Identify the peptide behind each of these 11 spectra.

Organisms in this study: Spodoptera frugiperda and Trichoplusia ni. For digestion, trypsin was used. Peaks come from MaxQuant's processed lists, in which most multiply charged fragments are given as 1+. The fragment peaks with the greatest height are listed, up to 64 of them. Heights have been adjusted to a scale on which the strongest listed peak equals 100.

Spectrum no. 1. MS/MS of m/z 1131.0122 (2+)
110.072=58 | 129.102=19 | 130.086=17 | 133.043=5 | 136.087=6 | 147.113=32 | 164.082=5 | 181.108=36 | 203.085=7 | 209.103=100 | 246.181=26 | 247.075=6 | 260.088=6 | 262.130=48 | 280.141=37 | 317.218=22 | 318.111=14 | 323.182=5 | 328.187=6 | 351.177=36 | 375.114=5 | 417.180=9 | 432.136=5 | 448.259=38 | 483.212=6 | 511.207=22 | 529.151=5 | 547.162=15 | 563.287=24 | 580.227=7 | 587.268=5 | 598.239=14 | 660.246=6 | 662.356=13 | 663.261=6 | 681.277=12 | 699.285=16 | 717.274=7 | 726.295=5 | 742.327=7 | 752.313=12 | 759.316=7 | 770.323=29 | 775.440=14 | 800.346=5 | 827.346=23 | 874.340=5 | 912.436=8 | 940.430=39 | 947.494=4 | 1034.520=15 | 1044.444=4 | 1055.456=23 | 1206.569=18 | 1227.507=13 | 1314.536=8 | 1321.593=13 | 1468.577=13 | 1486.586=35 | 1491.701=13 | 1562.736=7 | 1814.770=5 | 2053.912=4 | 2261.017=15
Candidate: HAAAC(cam)STAGIDGDSGDIVDMAVK
Chance of being right: 99%
Ions assigned: b2 (209.103) | imm(H) (110.072) | b3-H2O (262.130) | b10 (940.430) | y4 (448.259) | b3 (280.141) | a2 (181.108) | b4 (351.177) | b16 (1486.586) | y1 (147.113) | b8 (770.323) | y2 (246.181) | y5 (563.287) | b9 (827.346) | b11 (1055.456) | b5 (511.207) | y3 (317.218) | y1-H2O (129.102) | y12 (1206.569) | y1-NH3 (130.086) | b7 (699.285) | parent (2261.017) | y10 (1034.520) | b6 (598.239) | DMA internal (318.111) | y7 (775.440) | y13 (1321.593) | b13 (1227.507) | y6 (662.356) | y15 (1491.701) | b16-H2O (1468.577) | b7-H2O (681.277) | b8-H2O (752.313) | VDMA internal (417.180) | b14 (1314.536) | a10 (912.436) | b6-H2O (580.227) | y16 (1562.736) | MA internal (203.085) | a8 (742.327) | GDS internal (260.088) | DM internal (247.075) | DIV internal (328.187) | a5 (483.212) | b17^2 (800.346) | DGDS internal (375.114) | a4 (323.182) | imm(C(cam)) (133.043) | y9 (947.494)

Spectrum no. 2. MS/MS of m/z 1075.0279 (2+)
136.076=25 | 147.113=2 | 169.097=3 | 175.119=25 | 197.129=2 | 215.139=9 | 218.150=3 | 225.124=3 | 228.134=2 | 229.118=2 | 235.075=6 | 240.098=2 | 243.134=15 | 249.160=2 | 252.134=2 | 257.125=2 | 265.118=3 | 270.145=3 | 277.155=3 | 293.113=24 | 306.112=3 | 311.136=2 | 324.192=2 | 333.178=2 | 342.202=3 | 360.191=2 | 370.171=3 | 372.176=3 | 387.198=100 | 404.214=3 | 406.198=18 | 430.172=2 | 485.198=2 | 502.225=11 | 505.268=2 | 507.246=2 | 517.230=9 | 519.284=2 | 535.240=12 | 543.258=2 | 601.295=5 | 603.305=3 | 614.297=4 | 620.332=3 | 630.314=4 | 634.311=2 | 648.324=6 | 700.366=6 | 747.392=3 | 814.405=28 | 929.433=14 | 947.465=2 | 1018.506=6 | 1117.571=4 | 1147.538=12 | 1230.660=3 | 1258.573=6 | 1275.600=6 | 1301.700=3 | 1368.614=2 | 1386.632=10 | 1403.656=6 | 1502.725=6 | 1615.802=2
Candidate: SM(ox)APATC(cam)LALVATEEALADAK
Chance of being right: 90%
Ions assigned: y10 (1018.506) | b2 (235.075) | y11 (1117.571) | y12 (1230.660) | b3 (306.112) | y13 (1301.700) | y4 (404.214) | y2 (218.150) | y3 (333.178) | y9 (947.465) | y1 (147.113)
Likely also present: ELYELVQQAFNNVVDPDR, 2+, precursor 1075.03. Ions: y1 (175.119) | b2 (243.134) | y3 (387.198) | b3 (406.198) | y4 (502.225) | b4 (535.240) | y5 (601.295) | b5 (648.324) | y6 (700.366) | b6 (747.392) | y7 (814.405)

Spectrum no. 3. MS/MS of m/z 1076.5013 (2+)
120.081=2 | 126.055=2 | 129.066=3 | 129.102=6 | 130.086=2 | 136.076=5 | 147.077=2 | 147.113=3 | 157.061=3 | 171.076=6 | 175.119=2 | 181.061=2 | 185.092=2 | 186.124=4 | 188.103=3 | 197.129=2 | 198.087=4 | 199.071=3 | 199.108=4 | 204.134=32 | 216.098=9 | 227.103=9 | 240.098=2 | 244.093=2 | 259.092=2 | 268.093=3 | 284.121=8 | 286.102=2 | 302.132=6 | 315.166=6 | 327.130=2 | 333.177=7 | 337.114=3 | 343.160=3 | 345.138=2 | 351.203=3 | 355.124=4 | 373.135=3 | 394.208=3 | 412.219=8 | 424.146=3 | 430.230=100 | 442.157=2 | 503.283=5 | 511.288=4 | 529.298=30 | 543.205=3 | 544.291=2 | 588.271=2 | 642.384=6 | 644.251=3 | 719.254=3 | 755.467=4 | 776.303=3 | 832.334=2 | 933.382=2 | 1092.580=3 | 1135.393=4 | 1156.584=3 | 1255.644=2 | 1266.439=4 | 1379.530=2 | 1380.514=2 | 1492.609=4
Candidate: QSSSSTTDEDDMLLIVPEGK
Chance of being right: 90%
Ions assigned: y4 (430.230) | y2 (204.134) | y5 (529.298) | PE internal (227.103) | b2 (216.098) | y4-H2O (412.219) | y3 (333.177) | y3-H2O (315.166) | y1-H2O (129.102) | y6 (642.384) | b2-H2O (198.087) | PE-CO internal (199.108) | b12-H2O (1266.439) | y5-H2O (511.288) | y7 (755.467) | y2-H2O (186.124) | b14-H2O (1492.609) | b11-H2O (1135.393) | b4-NH3 (373.135) | a2 (188.103) | y1 (147.113) | b2-NH3 (199.071) | b8-H2O (776.303) | b3-NH3 (286.102) | b13-H2O (1379.530) | VP internal (197.129) | y1-NH3 (130.086) | b13-NH3 (1380.514)

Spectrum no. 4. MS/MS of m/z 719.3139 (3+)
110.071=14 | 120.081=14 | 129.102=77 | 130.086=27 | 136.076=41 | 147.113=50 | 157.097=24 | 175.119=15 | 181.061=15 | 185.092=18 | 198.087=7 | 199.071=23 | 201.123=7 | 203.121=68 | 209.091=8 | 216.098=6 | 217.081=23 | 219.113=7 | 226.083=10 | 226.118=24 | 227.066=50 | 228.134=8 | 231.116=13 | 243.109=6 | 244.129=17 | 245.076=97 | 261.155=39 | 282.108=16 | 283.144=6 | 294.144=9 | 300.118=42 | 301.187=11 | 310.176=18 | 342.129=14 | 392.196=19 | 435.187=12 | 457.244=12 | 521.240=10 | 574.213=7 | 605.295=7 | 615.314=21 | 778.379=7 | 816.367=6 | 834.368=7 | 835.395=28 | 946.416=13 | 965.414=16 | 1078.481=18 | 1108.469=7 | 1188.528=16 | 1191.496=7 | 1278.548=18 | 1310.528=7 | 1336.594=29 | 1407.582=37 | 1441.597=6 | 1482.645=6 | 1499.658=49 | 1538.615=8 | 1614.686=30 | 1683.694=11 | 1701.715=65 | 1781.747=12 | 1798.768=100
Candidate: EDLPSDYGGTRPSMEEMNK
Chance of being right: 99%
Ions assigned: y16 (1798.768) | b2 (245.076) | y1-H2O (129.102) | y15 (1701.715) | b2-H2O (227.066) | y1 (147.113) | y13 (1499.658) | PSD internal (300.118) | imm(Y) (136.076) | y2 (261.155) | y14 (1614.686) | y12 (1336.594) | y1-NH3 (130.086) | PS-CO internal (157.097) | a2 (217.081) | y3 (392.196) | PS internal (185.092) | y2-NH3 (244.129) | y8 (965.414) | PSD-H2O internal (282.108) | y16-NH3 (1781.747) | y15-H2O (1683.694) | y4 (521.240) | GGT-H2O internal (198.087) | PSMEE internal (574.213) | GGT internal (216.098) | y13-NH3 (1482.645)

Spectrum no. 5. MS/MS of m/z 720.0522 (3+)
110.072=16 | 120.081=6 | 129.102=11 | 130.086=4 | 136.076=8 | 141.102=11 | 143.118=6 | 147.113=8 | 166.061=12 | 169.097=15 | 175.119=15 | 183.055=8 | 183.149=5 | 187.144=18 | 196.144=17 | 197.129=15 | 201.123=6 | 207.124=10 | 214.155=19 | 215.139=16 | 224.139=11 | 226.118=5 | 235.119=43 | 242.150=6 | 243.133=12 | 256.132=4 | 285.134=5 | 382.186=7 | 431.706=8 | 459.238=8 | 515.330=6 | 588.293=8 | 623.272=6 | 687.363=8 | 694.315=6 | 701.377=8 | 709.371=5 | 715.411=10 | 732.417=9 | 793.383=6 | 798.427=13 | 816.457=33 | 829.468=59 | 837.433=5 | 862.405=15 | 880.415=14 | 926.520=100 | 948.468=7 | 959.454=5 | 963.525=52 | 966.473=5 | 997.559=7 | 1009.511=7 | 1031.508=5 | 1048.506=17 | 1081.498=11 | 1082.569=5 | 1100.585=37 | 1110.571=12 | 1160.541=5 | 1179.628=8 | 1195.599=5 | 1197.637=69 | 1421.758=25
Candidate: APAGGGPADVSPALAPPGGAFRPK
Chance of being right: 90%
Ions assigned: y9 (926.520) | y8 (829.468) | b13 (1048.506) | b2 (169.097) | b11-H2O (862.405) | b11 (880.415) | y1-H2O (129.102) | a2 (141.102) | y7 (732.417) | y1 (147.113) | y10 (997.559) | b9 (694.315) | b10 (793.383) | imm(F) (120.081) | PAG internal (226.118) | b12-H2O (959.454) | y1-NH3 (130.086)

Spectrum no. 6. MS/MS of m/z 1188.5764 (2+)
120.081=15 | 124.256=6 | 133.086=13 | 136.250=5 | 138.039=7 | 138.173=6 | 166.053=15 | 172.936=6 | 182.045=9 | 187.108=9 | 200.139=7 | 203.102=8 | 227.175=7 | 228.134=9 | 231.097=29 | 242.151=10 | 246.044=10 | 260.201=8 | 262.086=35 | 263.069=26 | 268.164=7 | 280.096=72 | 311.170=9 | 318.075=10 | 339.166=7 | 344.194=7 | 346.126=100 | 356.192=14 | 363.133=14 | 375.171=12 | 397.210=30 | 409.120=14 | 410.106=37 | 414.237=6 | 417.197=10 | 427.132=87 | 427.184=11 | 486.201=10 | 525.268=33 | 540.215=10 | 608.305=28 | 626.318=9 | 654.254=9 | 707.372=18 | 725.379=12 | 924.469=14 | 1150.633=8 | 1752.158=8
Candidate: TEDVPLGEQTVAQILQNIM(ox)NM(ox)
Chance of being right: 90%
Ions assigned: b3 (346.126) | y3 (427.132) | y2 (280.096) | y3-NH3 (410.106) | y2-H2O (262.086) | PLGEQ internal (525.268) | PLGE internal (397.210) | b2 (231.097) | y2-NH3 (263.069) | y1 (166.053) | LQN internal (356.192) | y3-H2O (409.120) | y3-CH4SO (363.133) | NIM(ox) internal (375.171) | b4-H2O (427.184) | y4 (540.215) | QI internal (242.151) | y5 (654.254) | NI internal (228.134) | PLGEQT internal (626.318) | a2 (203.102) | IL internal (227.175) | PLG internal (268.164) | NI-CO internal (200.139)

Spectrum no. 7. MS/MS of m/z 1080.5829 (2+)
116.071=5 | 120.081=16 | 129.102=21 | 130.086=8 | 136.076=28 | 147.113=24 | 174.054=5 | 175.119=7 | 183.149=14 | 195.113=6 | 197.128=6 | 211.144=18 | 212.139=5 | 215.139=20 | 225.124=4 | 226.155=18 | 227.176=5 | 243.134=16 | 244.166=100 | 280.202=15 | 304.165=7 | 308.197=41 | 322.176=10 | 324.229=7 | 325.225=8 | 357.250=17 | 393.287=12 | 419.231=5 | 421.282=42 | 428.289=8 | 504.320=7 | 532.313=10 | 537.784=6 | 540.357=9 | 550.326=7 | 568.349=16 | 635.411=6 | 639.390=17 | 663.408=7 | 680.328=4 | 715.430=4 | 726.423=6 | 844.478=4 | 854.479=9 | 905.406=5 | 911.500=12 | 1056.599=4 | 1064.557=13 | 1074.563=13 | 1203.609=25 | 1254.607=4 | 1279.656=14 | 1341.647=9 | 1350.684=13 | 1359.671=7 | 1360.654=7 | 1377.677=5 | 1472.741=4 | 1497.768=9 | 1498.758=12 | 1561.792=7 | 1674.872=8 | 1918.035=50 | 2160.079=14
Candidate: ELPPLLFASQGYESSLALPK
Chance of being right: 99%
Ions assigned: y2 (244.166) | y18 (1918.035) | LPPL internal (421.282) | LPP internal (308.197) | imm(Y) (136.076) | y1 (147.113) | y1-H2O (129.102) | a2 (215.139) | y2-H2O (226.155) | LP internal (211.144) | PPLLFA internal (639.390) | y3 (357.250) | imm(F) (120.081) | b2 (243.134) | PPLLF internal (568.349) | LP-CO internal (183.149) | y12 (1279.656) | y10 (1064.557) | y13 (1350.684) | b3-H2O (322.176) | b5-H2O (532.313) | y14 (1497.768) | y1-NH3 (130.086) | y4 (428.289) | b5 (550.326) | b6 (663.408) | PLL internal (324.229) | PP internal (195.113) | a6 (635.411) | b4-H2O (419.231) | LL internal (227.176) | y7 (715.430) | y8 (844.478) | b2-H2O (225.124)

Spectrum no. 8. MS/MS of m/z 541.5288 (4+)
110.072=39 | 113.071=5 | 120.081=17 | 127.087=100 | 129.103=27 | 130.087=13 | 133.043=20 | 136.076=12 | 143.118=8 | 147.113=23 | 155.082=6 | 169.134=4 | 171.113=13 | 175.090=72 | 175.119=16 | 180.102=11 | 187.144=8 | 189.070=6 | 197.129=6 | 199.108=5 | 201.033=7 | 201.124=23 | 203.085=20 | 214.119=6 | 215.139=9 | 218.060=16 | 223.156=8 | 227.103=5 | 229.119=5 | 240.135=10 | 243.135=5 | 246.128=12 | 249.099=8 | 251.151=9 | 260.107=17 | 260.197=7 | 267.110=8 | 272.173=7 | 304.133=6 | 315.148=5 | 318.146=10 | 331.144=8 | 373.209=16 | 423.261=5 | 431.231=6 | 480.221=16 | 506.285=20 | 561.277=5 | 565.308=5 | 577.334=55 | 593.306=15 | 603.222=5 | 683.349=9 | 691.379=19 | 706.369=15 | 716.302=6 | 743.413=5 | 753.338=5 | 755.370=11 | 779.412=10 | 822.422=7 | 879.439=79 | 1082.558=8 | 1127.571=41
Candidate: LGC(cam)LDGAVHIPTADNQKPEK
Chance of being right: 90%
Ions assigned: y10 (1127.571) | imm(H) (110.072) | y1-H2O (129.103) | y1 (147.113) | imm(C(cam)) (133.043) | y3 (373.209) | b2 (171.113) | y1-NH3 (130.087) | a2 (143.118) | b3 (331.144)

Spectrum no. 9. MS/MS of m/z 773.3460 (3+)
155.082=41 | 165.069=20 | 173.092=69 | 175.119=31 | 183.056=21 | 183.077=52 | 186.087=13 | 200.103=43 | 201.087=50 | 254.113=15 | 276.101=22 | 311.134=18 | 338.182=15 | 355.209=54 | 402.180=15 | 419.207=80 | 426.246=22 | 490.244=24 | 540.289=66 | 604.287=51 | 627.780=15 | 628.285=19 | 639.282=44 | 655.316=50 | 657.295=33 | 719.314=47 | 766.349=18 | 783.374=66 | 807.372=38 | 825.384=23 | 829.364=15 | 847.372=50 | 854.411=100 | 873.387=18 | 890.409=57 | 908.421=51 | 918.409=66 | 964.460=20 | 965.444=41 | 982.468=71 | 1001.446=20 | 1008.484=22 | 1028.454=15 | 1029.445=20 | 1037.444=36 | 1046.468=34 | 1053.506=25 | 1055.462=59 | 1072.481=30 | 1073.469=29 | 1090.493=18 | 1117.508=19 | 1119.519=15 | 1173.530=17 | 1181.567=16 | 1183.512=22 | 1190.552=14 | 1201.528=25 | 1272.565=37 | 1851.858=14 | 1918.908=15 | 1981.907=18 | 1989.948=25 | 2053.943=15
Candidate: EAANDRPATM(ox)QAQAQDNAPM(ox)R
Chance of being right: 99%
Ions assigned: y8-CH4SO (854.411) | y3 (419.207) | y9-CH4SO (982.468) | a2 (173.092) | y8 (918.409) | y7-CH4SO (783.374) | y5-CH4SO (540.289) | b10-H2O (1055.462) | y3-CH4SO (355.209) | b2-H2O (183.077) | y5 (604.287) | b9-H2O (908.421) | y6-CH4SO (655.316) | y7 (847.372) | b2 (201.087) | y6 (719.314) | b6-H2O (639.282) | QA internal (200.103) | b8-H2O (807.372) | b12 (1272.565) | y9 (1046.468) | b6 (657.295) | y1 (175.119) | b10 (1073.469) | b11 (1201.528) | y10-CH4SO (1053.506) | y4 (490.244) | b8 (825.384) | b11-H2O (1183.512) | M(ox)Q internal (276.101) | y4-CH4SO (426.246) | y9-NH3 (1029.445) | b12-H2O^2+i (628.285) | y10 (1117.508) | a11 (1173.530) | y11-CH4SO (1181.567) | b12-H2O^2 (627.780) | b3-H2O (254.113) | y9-H2O (1028.454) | y7-H2O (829.364) | y19-CH4SO (2053.943) | y3-NH3 (402.180) | AN internal (186.087)

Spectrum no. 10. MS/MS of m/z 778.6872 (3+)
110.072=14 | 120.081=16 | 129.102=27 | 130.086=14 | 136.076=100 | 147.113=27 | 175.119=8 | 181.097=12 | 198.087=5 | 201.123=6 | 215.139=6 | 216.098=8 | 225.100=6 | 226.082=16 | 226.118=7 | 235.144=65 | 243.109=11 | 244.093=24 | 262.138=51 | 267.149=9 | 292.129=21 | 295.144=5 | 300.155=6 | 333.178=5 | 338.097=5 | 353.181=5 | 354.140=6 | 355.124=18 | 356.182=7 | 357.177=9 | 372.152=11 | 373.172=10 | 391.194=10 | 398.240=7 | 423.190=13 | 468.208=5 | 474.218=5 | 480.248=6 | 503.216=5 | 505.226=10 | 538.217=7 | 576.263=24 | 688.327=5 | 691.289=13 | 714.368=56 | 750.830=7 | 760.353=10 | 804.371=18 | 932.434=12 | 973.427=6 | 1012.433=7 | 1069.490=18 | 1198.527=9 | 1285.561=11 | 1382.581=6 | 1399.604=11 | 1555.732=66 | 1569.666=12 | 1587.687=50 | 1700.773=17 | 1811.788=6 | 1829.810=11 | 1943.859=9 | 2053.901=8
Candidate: VYQNEISTNSEHQLDANEDK
Chance of being right: 99%
Ions assigned: imm(Y) (136.076) | a2 (235.144) | y2 (262.138) | y14 (1587.687) | y1-H2O (129.102) | y1 (147.113) | NE internal (244.093) | y5 (576.263) | YQ internal (292.129) | y7 (804.371) | y9 (1069.490) | y15 (1700.773) | NE-H2O internal (226.082) | y1-NH3 (130.086) | imm(H) (110.072) | y6 (691.289) | y8 (932.434) | y14-H2O (1569.666) | QNE internal (372.152) | y11 (1285.561) | y12 (1399.604) | b16 (1829.810) | QN internal (243.109) | y4 (505.226) | b3 (391.194) | y3-H2O (373.172) | NEI internal (357.177) | y10 (1198.527) | b17 (1943.859) | y18-H2O (2053.901) | TN internal (216.098) | y13^2 (750.830) | LDA internal (300.155) | IS internal (201.123) | y12-NH3 (1382.581) | SEH internal (354.140) | TN-H2O internal (198.087)

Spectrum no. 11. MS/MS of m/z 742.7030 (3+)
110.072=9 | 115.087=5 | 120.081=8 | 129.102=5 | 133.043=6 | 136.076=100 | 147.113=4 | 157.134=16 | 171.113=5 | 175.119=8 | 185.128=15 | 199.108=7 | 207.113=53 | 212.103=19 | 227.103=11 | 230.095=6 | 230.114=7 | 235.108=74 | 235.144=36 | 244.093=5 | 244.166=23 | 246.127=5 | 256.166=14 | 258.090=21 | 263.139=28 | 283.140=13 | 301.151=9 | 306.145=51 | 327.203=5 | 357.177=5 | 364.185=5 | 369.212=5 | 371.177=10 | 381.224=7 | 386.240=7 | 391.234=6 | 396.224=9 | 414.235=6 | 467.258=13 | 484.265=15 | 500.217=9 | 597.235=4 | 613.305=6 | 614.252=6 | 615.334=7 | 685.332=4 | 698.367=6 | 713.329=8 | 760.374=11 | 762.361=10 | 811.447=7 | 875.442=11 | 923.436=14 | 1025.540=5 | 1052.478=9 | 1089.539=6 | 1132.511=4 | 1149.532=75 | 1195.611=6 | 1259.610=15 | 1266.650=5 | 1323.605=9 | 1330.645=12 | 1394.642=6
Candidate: YAALAGTALASM(ox)DVLM(ox)FSHPK
Chance of being right: 99%
Ions assigned: imm(Y) (136.076) | b2 (235.108) | a2 (207.113) | b3 (306.145) | y2 (244.166) | AGT-H2O internal (212.103) | AL-CO internal (157.134) | AL internal (185.128) | y11-CH4SO (1259.610) | AAL internal (256.166) | y12-CH4SO (1330.645) | y7 (875.442) | y6 (762.361) | y11 (1323.605) | imm(H) (110.072) | AGTA internal (301.151) | imm(F) (120.081) | y7-CH4SO (811.447) | AGT internal (230.114) | y3 (381.224) | y9 (1089.539) | y6-CH4SO (698.367) | y12 (1394.642) | y1-H2O (129.102) | AALA internal (327.203) | y9-CH4SO (1025.540) | y1 (147.113)